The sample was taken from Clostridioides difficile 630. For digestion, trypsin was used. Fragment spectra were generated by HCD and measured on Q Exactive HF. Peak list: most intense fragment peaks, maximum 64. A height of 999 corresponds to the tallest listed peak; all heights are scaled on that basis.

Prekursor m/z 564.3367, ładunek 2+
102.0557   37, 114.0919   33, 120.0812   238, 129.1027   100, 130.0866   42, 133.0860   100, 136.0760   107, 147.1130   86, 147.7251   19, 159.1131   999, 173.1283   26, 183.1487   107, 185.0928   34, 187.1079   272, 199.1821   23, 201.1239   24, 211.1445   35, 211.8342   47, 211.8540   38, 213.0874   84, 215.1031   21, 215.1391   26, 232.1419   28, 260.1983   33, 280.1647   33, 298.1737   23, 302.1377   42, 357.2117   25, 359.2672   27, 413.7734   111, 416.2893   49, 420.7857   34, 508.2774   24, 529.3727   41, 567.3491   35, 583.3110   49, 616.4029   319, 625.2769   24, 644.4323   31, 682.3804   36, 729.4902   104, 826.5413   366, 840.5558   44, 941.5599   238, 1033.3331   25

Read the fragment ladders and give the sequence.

In neutral form, the 2+ precursor at m/z 564.3367 has a mass of 1126.659 Da.

The y ladder begins at 19.018 (water plus a proton) and is read from the C-terminus:
y1 147.1130: +128.0952 = K
y2 260.1983: +113.0853 = L/I
y3 359.2672: +99.0689 = V
y4 416.2893: +57.0221 = G
y5 529.3727: +113.0834 = L/I
y6 616.4029: +87.0302 = S
y7 729.4902: +113.0873 = L/I
y8 826.5413: +97.0511 = P
y9 941.5599: +115.0186 = D
Subtracting the last y ion from MH+: 186.11 = perhaps S + V (order unknown)

b ions, from the N-terminus, starting at a proton (1.007):
b2 187.1079: +186.1006 = perhaps S + V (order unknown)
b3 302.1377: +115.0298 = D

Combined: [186.1006 Da]DPLSLGVLK. These steps give only the mass of each gap. Any L could be I.

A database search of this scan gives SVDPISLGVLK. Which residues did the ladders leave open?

Gap 186.1006 -> SV (186.100)
Total: 1126.660 Da calculated, 1126.659 Da from the precursor.

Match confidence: high, 99%
Peak assignments: y1-H2O 129.1027, y1-NH3 130.0866, y1 147.1130, a2 159.1131, int. IS-CO 173.1283, int. PI-CO 183.1487, int. DP-CO 185.0928, b2 187.1079, int. IS 201.1239, int. PI 211.1445, int. DP 213.0874, int. VD 215.1031, y2 260.1983, b3 302.1377, int. SLGV 357.2117, y3 359.2672, y8^2+ 413.7734, y4 416.2893, y5 529.3727, int. PISLGV 567.3491, y6 616.4029, y7 729.4902, y8 826.5413, y9 941.5599